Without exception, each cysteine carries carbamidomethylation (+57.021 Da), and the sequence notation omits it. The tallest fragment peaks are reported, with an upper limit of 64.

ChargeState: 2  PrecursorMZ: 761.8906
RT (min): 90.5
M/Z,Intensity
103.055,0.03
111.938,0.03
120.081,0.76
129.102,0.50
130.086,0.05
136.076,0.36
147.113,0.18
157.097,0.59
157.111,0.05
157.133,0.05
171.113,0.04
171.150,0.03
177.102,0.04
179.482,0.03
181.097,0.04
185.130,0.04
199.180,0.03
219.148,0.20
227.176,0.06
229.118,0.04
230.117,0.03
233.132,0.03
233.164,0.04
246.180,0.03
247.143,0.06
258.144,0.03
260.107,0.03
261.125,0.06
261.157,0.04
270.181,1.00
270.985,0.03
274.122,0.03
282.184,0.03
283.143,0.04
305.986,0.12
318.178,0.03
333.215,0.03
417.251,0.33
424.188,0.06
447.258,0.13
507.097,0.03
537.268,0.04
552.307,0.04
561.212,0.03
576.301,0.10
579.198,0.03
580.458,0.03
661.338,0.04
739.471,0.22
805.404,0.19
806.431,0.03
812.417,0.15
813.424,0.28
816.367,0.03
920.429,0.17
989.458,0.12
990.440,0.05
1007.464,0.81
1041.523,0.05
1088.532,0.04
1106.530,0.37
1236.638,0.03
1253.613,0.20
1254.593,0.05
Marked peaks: 120.081 is Imm-F; 129.102 is a1; 130.086 is y1-NH3; 147.113 is y1; 157.097 is b1; 219.148 is int(FV-CO); 233.164 is int(LF-CO); 246.180 is y2; 247.143 is int(FV); 261.157 is int(LF); 270.181 is b2; 333.215 is y3; 417.251 is b3; 447.258 is y4; 576.301 is y5; 805.404 is y7; 920.429 is y8; 989.458 is y9-H2O; 990.440 is y9-NH3; 1007.464 is y9; 1088.532 is y10-H2O; 1106.530 is y10; 1253.613 is y11
Peptide call: (carb)-LLFVSDTQENSVK (0.90)
Modifications: carbamylation on the N-terminus
Elemental formula: C66H107N17O24
Calculated mass: 1521.7675 Da
Mass error: -0.6 ppm
Intensity explained: 71%
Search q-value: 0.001
Measured neutral mass: 1521.767 Da

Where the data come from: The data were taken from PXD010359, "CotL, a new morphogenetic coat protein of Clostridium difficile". Sample from Clostridioides difficile 630. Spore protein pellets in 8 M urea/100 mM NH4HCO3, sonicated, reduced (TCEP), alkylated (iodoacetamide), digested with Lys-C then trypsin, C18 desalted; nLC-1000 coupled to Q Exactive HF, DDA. Digestion: trypsin. Spectra from Q Exactive HF, fragmentation method HCD.